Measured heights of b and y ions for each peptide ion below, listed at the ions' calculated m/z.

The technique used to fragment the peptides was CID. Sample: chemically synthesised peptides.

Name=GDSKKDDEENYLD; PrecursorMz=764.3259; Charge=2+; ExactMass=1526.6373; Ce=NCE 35
#Mass	RA	annotation
247.1288	2	y2
410.1922	3	y3
438.1907	1	b8++
502.7120	4	b9++
516.2776	4	b5
524.2351	2	y4
559.7335	7	b10++
631.3046	13	b6
634.7857	6	y10++
641.2651	35	b11++
653.2777	4	y5
678.3017	81	y11++
697.8071	100	b12++
735.8152	6	y12++
746.3315	37	b7
782.3203	6	y6
875.3741	11	b8
897.3472	2	y7
1004.4167	16	b9
1118.4596	15	b10
1140.4691	6	y9
1281.5229	7	b11

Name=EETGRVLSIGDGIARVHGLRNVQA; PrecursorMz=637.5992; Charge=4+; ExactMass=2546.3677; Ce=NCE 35
#Mass	RA	annotation
383.8915	2	y10+++
464.2724	21	y13+++
493.2693	1	b9++
497.2831	2	y9++
502.6147	5	y14+++
521.7800	21	b10++
559.3165	15	y16+++
573.2627	4	b5
575.3336	2	y10++
579.2935	3	b11++
587.3260	2	y5
588.3272	11	y17+++
597.6551	4	b17+++
610.8522	29	y11++
626.0219	3	y18+++
654.3569	7	b19+++
659.0447	2	y19+++
667.3942	8	y12++
695.9049	18	y13++
700.4100	2	y6
711.0784	2	y20+++
730.0856	6	y21+++
744.4050	3	b21+++
753.4184	33	y14++
757.4315	6	y7
763.7681	26	y22+++
777.4278	4	b22+++
777.9153	6	b15++
781.9291	100	y15++
785.4152	4	b7
806.7823	2	y23+++
820.1140	10	b23+++
827.4496	2	b16++
838.4712	11	y16++
872.4472	4	b8
881.9872	21	y17++
938.5292	1	y18++
985.5313	2	b9
1157.5797	2	b11

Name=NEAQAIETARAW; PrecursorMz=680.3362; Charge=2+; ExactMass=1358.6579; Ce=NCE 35
#Mass	RA	annotation
205.0972	11	y1
244.0928	21	b2
276.1343	25	y2
315.1299	30	b3
367.1850	1	y6++
432.2354	61	y3
443.1885	16	b4
459.2456	2	y8++
503.2725	31	y4
514.2256	43	b5
523.2749	7	y9++
542.7727	26	b10++
558.7935	9	y10++
578.2913	58	b11++
604.3202	48	y5
623.3148	6	y11++
627.3097	49	b6
733.3628	100	y6
756.3522	19	b7
846.4468	59	y7
857.4000	16	b8
917.4839	52	y8
928.4371	21	b9
1045.5425	28	y9
1084.5382	53	b10
1116.5796	24	y10
1155.5753	34	b11

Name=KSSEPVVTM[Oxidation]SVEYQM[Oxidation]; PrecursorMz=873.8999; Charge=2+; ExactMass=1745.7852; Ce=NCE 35
#Mass	RA	annotation
294.1118	8	y2
364.2029	2	b7++
432.2089	15	b4
457.1751	23	y3
488.2444	2	b9++
529.2617	2	b5
581.2946	5	b11++
586.2177	14	y4
628.3301	36	b6
645.8159	11	b12++
685.2861	5	y5
727.3985	100	b7
772.3182	17	y6
791.3769	59	b14++
828.4462	24	b8
919.3536	12	y7
975.4816	21	b9
1020.4012	61	y8
1062.5135	8	b10
1119.4697	26	y9
1161.5820	35	b11
1218.5381	3	y10
1290.6246	39	b12
1315.5908	38	y11
1444.6334	3	y12
1453.6879	26	b13
1581.7465	8	b14

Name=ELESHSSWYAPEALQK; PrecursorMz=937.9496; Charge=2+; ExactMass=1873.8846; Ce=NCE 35
#Mass	RA	annotation
275.1714	2	y2
388.2554	5	y3
459.2926	15	y4
460.2478	2	y8++
560.2407	3	b9++
588.3351	2	y5
596.2675	9	b5
596.8035	1	y10++
683.2995	13	b6
685.3879	100	y6
708.8069	1	b12++
708.8489	14	y12++
744.3255	3	b13++
752.3650	35	y13++
756.4250	59	y7
770.3315	8	b7
800.8676	3	b14++
816.8863	11	y14++
864.8969	3	b15++
873.4283	10	y15++
919.4883	97	y8
956.4108	14	b8
1105.5676	29	y9
1119.4741	37	b9
1190.5112	73	b10
1192.5997	44	y10
1279.6317	52	y11
1416.6907	16	y12
1487.6438	8	b13
1503.7227	4	y13
1600.7278	11	b14
1632.7653	1	y14
1728.7864	7	b15

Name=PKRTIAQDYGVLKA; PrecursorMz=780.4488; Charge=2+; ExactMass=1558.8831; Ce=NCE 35
#Mass	RA	annotation
331.2340	6	y3
430.3024	1	y4
483.3038	2	b4
487.3239	2	y5
537.2905	1	b9++
565.8013	5	b10++
596.3879	4	b5
615.3355	37	b11++
650.3872	47	y6
667.4250	6	b6
671.8775	100	b12++
731.9225	2	y13++
735.9250	60	b13++
765.4141	5	y7
795.4835	5	b7
893.4727	3	y8
910.5105	65	b8
964.5098	3	y9
1073.5739	7	b9
1130.5953	3	b10
1178.6416	2	y11
1229.6637	25	b11
1334.7427	1	y12
1342.7478	21	b12

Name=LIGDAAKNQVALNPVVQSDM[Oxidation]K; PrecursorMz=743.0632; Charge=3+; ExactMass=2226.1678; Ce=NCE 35
#Mass	RA	annotation
227.1754	2	b2
294.1482	4	y2
399.2238	2	b4
409.1751	3	y3
456.2509	3	b9++
460.2313	21	y8++
470.2609	4	b5
496.2072	13	y4
505.7851	5	b10++
517.2527	16	y9++
541.2980	34	b6
573.7948	8	y10++
597.8457	20	b12++
609.3134	6	y11++
624.2657	15	y5
654.8671	75	b13++
669.3930	2	b7
703.3936	8	b14++
722.8768	3	y13++
723.3342	17	y6
752.9277	4	b15++
779.8983	1	y14++
783.4359	1	b8
802.4620	11	b16++
822.4026	7	y7
843.9458	2	y15++
866.4912	18	b17++
879.4644	4	y16++
910.0073	8	b18++
911.4945	6	b9
914.9829	4	y17++
919.4553	100	y8
967.5208	3	b19++
972.4964	1	y18++
1001.0071	27	y19++
1010.5629	11	b10
1033.4983	33	y9
1041.0385	3	b20++
1081.6000	12	b11
1146.5823	7	y10
1194.6841	11	b12
1217.6195	4	y11
1308.7271	10	b13

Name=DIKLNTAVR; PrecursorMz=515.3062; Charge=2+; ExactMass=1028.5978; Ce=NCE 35
#Mass	RA	annotation
175.1190	2	y1
229.1183	1	b2
274.1874	1	y2
345.2245	2	y3
357.2133	2	b3
401.2507	82	y7++
446.2722	5	y4
457.7927	100	y8++
470.2973	9	b4
560.3151	33	y5
584.3402	1	b5
673.3992	56	y6
801.4941	11	y7
855.4935	1	b8

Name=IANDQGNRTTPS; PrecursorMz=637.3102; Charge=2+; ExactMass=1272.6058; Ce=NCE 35
#Mass	RA	annotation
203.1026	26	y2
304.1503	3	y3
414.1983	4	b4
536.2625	12	b10++
542.2569	2	b5
545.2496	8	y10++
561.2991	3	y5
580.7682	2	y11++
584.7889	4	b11++
675.3420	1	y6
732.3635	8	y7
860.4221	6	y8
869.4224	7	b8
970.4701	6	b9
975.4490	2	y9
1071.5178	100	b10
1089.4919	2	y10

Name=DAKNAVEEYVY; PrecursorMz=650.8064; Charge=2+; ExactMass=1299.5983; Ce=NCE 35
#Mass	RA	annotation
281.1496	9	y2
315.1663	2	b3
429.2092	4	b4
444.2129	7	y3
500.2463	4	b5
510.7353	65	b9++
560.2695	100	b10++
573.2555	8	y4
593.2930	1	y10++
599.3148	25	b6
702.2981	17	y5
728.3574	14	b7
801.3665	4	y6
857.4000	28	b8
986.4465	2	y8
1020.4633	53	b9
1119.5317	32	b10

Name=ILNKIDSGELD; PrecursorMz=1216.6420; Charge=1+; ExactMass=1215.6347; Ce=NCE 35
#Mass	RA	annotation
469.3133	8	b4
582.3973	25	b5
635.2519	1	y6
697.4243	32	b6
784.4564	9	b7
841.4778	10	b8
876.4309	12	y8
970.5204	56	b9
990.4738	15	y9
1083.6045	100	b10
1103.5579	3	y10

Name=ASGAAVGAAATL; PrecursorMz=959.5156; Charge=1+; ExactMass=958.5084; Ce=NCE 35
#Mass	RA	annotation
358.1721	2	b5
446.2609	2	y5
457.2405	4	b6
503.2824	8	y6
514.2620	6	b7
585.2991	16	b8
602.3508	9	y7
656.3362	40	b9
673.3879	3	y8
727.3734	74	b10
801.4465	6	y10
828.4210	100	b11
888.4785	4	y11

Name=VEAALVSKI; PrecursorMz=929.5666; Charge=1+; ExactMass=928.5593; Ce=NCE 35
#Mass	RA	annotation
300.1554	14	b3
347.2289	15	y3
371.1925	22	b4
446.2973	35	y4
484.2766	96	b5
559.3813	17	y5
583.3450	100	b6
630.4185	12	y6
670.3770	31	b7
701.4556	53	y7
798.4720	36	b8
830.4982	3	y8

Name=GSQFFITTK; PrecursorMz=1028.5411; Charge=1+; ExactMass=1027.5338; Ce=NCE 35
#Mass	RA	annotation
349.2082	75	y3
420.1878	34	b4
462.2922	100	y4
567.2562	93	b5
609.3607	100	y5
680.3402	83	b6
756.4291	91	y6
781.3879	60	b7
882.4356	37	b8
884.4876	28	y7
971.5197	7	y8